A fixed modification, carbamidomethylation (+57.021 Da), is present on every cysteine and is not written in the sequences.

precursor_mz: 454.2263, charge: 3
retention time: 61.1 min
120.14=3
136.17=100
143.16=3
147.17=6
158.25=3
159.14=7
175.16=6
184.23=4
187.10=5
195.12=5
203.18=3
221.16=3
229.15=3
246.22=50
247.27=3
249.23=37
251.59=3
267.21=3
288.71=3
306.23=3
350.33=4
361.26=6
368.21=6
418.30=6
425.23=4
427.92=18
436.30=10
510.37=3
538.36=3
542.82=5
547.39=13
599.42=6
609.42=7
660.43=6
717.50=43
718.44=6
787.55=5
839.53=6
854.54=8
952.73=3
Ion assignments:
136.17,imm Y
158.25,y1-NH3
159.14,imm W
175.16,y1
246.22,y2
249.23,a2
361.26,y3
427.92,y7++
542.82,y9++
547.39,y4
599.42,y10++
660.43,y5
717.50,y6
718.44,y6 isotope
854.54,y7
Best hit: YLTEHGLWDAR
Estimated confidence: 0.99
Lower-ranked matches: none close
Formula: C62H89N17O18
Precursor mass error: -0.1 ppm
Bonds covered: 9 of 10
Protein: Ribonucleoside-diphosphate reductase (DR_B0108, Q9RZL7)
Protein positions: 57-67
Taxon: Deinococcus radiodurans

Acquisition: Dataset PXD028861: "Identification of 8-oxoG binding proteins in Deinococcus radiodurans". Biological source: Deinococcus radiodurans R1 = ATCC 13939 = DSM 20539. Sample details: strain: R1 (ATCC 13939); material: whole-cell lysate; genotype: wild type; treatment: 8-oxoG-modified RNA bait; medium: TGY; time: harvested at OD600 0.8; extract: RNA affinity pull-down eluate. Proteolytic enzyme: trypsin. Precursors were fragmented using HCD. Expect fragment mass errors of up to 0.5 m/z.